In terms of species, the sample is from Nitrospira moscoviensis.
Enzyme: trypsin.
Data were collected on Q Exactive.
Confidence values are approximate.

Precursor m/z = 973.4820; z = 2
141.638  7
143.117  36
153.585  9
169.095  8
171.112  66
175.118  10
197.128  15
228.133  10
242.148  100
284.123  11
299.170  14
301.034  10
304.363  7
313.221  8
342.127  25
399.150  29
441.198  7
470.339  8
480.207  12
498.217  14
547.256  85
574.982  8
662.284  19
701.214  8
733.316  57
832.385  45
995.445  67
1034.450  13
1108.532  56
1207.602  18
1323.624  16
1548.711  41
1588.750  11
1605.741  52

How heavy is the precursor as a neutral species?
1944.949 Da = 2 × (m/z − 1.00728).

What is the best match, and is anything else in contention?
* GLAVGPEDVLYVADSGNNR: almost certain

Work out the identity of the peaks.
a2 (143.117), b2 (171.112), y1 (175.118), int AVG (228.133), b3 (242.148), int GPE (284.123), int PED (342.127), int GPED (399.150), int PEDV (441.198), y5 (547.256), y6 (662.284), y7 (733.316), y8 (832.385), y9 (995.445), y10 (1108.532), y11 (1207.602), y14 (1548.711), y15 (1605.741)

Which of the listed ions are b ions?
b2 and b3.

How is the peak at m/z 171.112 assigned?
m/z 171.112 is identified as b2, representing the first 2 residues (GL), charge 1+.